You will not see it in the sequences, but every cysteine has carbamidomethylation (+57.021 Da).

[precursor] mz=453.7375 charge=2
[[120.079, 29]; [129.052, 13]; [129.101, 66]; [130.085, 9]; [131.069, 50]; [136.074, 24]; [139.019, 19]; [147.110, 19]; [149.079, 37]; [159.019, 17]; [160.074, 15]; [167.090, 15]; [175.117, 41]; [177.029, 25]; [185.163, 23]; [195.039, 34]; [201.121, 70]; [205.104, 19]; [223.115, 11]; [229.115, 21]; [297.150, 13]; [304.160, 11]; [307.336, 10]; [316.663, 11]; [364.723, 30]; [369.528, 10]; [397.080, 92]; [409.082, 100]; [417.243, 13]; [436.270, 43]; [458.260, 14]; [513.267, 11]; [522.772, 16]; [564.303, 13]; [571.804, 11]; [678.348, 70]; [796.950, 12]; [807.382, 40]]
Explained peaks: Imm-F 120.079 | y1 175.117 | a2 201.121 | b2 229.115 | y2 304.160 | y3 417.243 | y4 564.303 | y5 678.348 | y6 807.382
Putative peptide: VENFLER
ID confidence: firm
Chemical formula: C40H63N11O13
Monoisotopic mass: 905.4607 Da
Precursor mass error: -0.3 ppm
Explained intensity: 29%
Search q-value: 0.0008
Precursor neutral mass: 905.460 Da
Residues whose order the peaks leave open: none

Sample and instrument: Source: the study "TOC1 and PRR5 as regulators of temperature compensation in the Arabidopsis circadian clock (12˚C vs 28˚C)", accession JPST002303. Sample organism: Arabidopsis thaliana. enzyme=trypsin. Acquisition details: instrument Orbitrap Exploris 480, fragmentation HCD.